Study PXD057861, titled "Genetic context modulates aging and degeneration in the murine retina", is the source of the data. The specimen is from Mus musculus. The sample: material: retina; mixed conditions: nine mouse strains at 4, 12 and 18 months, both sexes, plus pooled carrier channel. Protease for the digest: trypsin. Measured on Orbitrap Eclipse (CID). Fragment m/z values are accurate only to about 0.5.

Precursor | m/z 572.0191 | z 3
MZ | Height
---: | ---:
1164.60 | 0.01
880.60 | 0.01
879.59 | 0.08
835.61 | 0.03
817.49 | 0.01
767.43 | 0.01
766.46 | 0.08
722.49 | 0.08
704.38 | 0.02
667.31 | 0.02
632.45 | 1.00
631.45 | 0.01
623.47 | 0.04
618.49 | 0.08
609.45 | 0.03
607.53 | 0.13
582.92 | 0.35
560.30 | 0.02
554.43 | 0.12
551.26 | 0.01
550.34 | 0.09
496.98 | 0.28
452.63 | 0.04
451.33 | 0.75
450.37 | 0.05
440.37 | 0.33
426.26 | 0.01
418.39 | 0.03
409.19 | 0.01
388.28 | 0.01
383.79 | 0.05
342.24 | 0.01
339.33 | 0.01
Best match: [+304.2071]-AYQVILDGVK[+304.2071]
Confidence: 0.99
Elemental formula: C67[13C]14H134N14[15N]4O21 | Theoretical neutral mass: 1713.0322 Da | Error: +1.9 ppm | Backbone bonds with an ion: 7 of 9 | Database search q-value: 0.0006 | Organism: Mus musculus | Order taken from the database: A1-Q3
Annotation: 451.33 y(1), 550.34 y(2), 607.53 y(3), 722.49 y(4), 835.61 y(5), 418.39 y(5)²⁺, 667.31 b(3), 766.46 b(4), 383.79 b(4)²⁺, 879.59 b(5), 440.37 b(5)²⁺, 496.98 b(6)²⁺, 554.43 b(7)²⁺, 582.92 b(8)²⁺, 632.45 b(9)²⁺, 623.47 b(9)-H2O²⁺, 551.26 y(2) iso1, 767.43 b(4) iso1, 880.60 b(5) iso1